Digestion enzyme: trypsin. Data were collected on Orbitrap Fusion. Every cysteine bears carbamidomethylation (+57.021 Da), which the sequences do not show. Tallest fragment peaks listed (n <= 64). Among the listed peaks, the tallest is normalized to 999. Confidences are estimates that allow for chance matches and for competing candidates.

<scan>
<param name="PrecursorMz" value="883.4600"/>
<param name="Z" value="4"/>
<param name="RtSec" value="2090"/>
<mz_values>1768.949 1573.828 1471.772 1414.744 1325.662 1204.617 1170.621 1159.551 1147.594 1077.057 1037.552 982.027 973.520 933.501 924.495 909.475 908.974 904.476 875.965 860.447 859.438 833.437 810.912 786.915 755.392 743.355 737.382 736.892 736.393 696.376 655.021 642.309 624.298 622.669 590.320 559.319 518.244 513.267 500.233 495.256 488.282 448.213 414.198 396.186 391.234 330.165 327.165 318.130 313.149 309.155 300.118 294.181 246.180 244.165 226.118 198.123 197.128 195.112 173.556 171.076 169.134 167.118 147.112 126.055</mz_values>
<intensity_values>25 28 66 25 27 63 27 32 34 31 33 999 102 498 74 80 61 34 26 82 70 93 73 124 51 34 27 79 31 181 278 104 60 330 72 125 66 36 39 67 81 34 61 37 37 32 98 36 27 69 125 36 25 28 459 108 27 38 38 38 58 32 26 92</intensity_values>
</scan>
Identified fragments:
147.112 y1
246.180 y2
488.282 y4
559.319 y5
696.376 y6
833.437 y7
904.476 y8
1147.594 y11
1204.617 y12
1414.744 y14
1471.772 y15
736.393 y15++
786.915 y16++
1768.949 y18
590.320 y18+++
933.501 y19++
622.669 y19+++
982.027 y20++
655.021 y20+++
318.130 b3
518.244 b5
743.355 b7
1159.551 b11
875.965 y18-H2O++
924.495 y19-H2O++
973.520 y20-NH3++
1037.552 y21-NH3++
171.076 b2-H2O
300.118 b3-H2O
500.233 b5-H2O
1325.662 b13-H2O
167.118 PP-CO internal
169.134 PV-CO internal
195.112 PP internal
197.128 PV internal
198.123 PQ-CO internal
226.118 PQ internal
294.181 PPV internal
309.155 PQT-H2O internal
313.149 SPQ internal
327.165 PQT internal
330.165 SEL internal
391.234 PPPV internal
414.198 SPQT internal
513.267 PQTSV internal
642.309 PQTSVE internal
Proposed sequence: TSELSPQTSVELAPQPPPVTGPIGSGVAHHANQVK
Match probability: 0.99
Monoisotopic mass: 3529.8165 Da
Explained intensity: 84%
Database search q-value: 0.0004
Residues whose order the peaks leave open: T1-E3, L4-S5, P6-Q7, T8-E11, L12-Q15, P18-V19, P22-I23, S25-V27, N32-Q33